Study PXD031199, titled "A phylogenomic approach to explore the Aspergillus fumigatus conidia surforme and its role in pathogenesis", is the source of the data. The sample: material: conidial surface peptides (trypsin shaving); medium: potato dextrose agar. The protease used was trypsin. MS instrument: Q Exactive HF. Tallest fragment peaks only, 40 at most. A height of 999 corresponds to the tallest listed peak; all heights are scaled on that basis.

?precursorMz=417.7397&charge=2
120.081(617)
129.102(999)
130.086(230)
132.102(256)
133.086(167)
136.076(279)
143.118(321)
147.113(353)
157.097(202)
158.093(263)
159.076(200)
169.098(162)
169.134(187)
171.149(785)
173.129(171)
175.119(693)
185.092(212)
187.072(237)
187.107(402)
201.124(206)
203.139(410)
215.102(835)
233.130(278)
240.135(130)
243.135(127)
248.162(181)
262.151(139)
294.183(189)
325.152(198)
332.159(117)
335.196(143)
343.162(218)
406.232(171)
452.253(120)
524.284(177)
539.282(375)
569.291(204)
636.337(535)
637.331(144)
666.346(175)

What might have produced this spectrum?
VVPSGTFK
ID confidence: 99%

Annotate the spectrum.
{"y1": 147.113, "y2": 294.183, "y4": 452.253, "y5": 539.282, "y6": 636.337, "y1-H2O": 129.102, "y1-NH3": 130.086, "a2": 171.149, "internal-PSGT": 343.162, "imm F": 120.081}

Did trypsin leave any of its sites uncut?
None were missed.

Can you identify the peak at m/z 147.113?
Assignment for m/z 147.113: y1, i.e. the last residue (K), charge 1+.

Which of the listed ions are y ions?
y1, y2, y4, y5 and y6.

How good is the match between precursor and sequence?
m/z calculated: 417.7396. Resulting error: +0.2 ppm.